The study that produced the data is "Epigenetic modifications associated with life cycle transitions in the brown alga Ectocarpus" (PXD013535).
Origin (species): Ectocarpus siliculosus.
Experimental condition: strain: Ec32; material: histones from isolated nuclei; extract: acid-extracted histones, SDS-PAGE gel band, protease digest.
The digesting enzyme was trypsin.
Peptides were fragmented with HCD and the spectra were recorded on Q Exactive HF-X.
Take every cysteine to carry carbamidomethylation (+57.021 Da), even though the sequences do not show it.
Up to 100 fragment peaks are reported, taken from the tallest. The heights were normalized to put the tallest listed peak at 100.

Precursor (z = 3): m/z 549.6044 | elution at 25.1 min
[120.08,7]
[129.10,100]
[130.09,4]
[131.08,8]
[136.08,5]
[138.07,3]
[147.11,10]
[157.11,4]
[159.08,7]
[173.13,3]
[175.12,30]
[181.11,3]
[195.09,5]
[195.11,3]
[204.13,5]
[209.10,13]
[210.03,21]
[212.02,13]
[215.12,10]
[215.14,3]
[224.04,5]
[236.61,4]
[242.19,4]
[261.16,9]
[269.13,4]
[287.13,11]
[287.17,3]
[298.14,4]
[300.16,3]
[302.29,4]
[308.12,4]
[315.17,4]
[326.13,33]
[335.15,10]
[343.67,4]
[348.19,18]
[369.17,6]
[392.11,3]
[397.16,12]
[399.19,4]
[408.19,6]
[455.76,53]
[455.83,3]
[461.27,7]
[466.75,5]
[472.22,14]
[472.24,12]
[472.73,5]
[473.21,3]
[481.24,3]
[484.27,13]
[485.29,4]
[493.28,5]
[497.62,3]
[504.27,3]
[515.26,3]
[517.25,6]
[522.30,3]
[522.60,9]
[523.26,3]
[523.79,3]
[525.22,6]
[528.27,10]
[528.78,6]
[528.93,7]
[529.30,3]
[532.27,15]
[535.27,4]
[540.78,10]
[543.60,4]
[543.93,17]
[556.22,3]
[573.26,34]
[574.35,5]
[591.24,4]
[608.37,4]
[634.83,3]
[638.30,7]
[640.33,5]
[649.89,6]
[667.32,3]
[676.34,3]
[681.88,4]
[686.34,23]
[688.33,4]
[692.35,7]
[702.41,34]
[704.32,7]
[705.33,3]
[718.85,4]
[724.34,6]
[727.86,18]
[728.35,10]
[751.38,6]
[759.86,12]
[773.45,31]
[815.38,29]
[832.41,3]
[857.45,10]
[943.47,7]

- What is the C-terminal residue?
  R, arginine.

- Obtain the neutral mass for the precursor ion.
  That works out to 1645.791 Da: (m/z − 1.00728) × 3.

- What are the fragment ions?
  175.12 -> y1, 335.15 -> y2, 236.61 -> y3^2, 573.26 -> y4, 287.13 -> y4^2, 686.34 -> y5, 343.67 -> y5^2, 815.38 -> y6, 408.19 -> y6^2, 943.47 -> y7, 472.24 -> y7^2, 528.78 -> y8^2, 724.34 -> y11^2, 759.86 -> y12^2, 315.17 -> b3, 591.24 -> b5, 704.32 -> b6, 481.24 -> b8^2, 157.11 -> y1-H2O, 399.19 -> y6-H2O^2, 727.86 -> y12-CH4SO^2, 298.14 -> b3-NH3, 640.33 -> b6-CH4SO, 287.17 -> a3, 676.34 -> a6, 528.27 -> parent-CH4SO^3, 543.60 -> parent-H2O^3, 543.93 -> parent-NH3^3, 392.11 -> internal DM(ox)E

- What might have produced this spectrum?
  KADM(ox)ELKEITHCR, 99%
Probably mixed in: MGHAGAIISGGK (2+), giving 147.11 -> y1, 204.13 -> y2, 261.16 -> y3, 326.13 -> b3, 348.19 -> y4, 397.16 -> b4, 461.27 -> y5, 525.22 -> b6, 574.35 -> y6, 702.41 -> y8, 773.45 -> y9